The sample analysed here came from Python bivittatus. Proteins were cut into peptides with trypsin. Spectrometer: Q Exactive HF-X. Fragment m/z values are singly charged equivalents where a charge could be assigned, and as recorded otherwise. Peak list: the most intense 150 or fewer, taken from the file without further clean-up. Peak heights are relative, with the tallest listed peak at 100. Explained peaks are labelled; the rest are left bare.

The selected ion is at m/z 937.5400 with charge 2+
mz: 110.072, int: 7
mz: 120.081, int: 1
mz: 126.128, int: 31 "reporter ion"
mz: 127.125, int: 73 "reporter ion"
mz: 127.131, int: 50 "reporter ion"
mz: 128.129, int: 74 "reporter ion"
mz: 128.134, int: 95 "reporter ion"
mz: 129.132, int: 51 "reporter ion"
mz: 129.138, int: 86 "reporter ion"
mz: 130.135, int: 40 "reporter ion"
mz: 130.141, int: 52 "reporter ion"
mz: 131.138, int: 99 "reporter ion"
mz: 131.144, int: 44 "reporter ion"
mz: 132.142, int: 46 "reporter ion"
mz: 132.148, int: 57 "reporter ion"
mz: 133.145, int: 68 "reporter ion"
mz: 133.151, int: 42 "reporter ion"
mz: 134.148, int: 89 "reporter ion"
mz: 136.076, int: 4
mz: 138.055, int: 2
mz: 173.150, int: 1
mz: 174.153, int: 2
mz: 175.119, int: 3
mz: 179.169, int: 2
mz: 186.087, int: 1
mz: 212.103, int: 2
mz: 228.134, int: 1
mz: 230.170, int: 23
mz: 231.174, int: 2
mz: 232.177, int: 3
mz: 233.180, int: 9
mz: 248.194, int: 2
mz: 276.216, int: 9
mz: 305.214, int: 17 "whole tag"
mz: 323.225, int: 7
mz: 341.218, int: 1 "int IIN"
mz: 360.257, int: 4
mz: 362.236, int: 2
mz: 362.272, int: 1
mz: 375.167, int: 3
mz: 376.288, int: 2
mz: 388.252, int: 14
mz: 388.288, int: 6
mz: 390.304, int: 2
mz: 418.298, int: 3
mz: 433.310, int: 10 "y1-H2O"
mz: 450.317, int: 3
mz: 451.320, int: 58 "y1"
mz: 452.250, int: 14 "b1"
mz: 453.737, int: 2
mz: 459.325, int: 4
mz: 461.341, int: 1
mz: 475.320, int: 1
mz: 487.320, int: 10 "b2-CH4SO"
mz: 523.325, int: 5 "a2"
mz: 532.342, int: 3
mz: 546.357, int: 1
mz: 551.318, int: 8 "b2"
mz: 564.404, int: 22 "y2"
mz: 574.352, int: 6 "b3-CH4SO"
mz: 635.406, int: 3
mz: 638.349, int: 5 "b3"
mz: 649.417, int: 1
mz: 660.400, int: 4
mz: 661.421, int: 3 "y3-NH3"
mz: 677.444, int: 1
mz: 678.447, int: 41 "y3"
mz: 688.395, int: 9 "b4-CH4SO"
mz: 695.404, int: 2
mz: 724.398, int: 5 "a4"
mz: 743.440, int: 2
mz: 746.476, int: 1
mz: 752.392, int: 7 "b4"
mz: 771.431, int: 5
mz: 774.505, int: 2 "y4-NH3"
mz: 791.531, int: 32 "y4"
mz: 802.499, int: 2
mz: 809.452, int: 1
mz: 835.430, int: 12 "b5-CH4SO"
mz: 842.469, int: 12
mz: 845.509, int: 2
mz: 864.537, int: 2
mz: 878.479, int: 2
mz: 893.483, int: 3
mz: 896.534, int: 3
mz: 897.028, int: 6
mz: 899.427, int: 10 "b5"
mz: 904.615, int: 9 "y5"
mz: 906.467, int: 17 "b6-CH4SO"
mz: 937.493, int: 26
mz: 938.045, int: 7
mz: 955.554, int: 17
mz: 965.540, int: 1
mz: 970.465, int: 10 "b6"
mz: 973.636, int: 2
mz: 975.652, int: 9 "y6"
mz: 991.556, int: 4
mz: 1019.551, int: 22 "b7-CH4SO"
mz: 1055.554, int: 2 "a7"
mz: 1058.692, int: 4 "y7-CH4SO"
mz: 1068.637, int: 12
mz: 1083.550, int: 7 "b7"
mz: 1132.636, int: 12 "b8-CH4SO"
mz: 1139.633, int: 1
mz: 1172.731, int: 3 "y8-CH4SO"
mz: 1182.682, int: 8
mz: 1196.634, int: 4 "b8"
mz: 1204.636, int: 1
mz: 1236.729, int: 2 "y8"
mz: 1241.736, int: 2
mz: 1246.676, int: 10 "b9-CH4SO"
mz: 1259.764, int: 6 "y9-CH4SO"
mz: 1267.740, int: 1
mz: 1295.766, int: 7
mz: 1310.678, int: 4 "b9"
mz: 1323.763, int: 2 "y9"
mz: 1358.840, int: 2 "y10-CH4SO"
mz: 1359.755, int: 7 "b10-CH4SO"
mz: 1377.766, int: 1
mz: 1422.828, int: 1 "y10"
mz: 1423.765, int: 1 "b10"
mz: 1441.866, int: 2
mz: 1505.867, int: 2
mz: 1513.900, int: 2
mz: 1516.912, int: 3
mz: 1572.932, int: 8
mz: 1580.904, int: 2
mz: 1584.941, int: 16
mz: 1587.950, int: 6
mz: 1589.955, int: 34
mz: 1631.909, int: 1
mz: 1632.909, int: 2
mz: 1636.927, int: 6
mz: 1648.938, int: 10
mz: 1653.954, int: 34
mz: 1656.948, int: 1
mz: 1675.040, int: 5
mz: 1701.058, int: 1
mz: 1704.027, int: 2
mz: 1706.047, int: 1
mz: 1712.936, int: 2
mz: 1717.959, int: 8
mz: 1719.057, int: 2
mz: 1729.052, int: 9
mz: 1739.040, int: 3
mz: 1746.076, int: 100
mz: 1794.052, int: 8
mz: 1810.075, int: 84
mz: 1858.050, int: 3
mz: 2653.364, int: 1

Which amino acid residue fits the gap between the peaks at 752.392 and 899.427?
The gap equals 147.035 and corresponds to methionine (M) with oxidation, which has a residue mass of 147.035.

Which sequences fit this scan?
(tmtpro)-M(ox)VSNM(ox)AIINIK(tmtpro)
P(correct): 0.99

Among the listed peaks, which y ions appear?
y1, y2, y3, y4, y5, y6, y8, y9 and y10.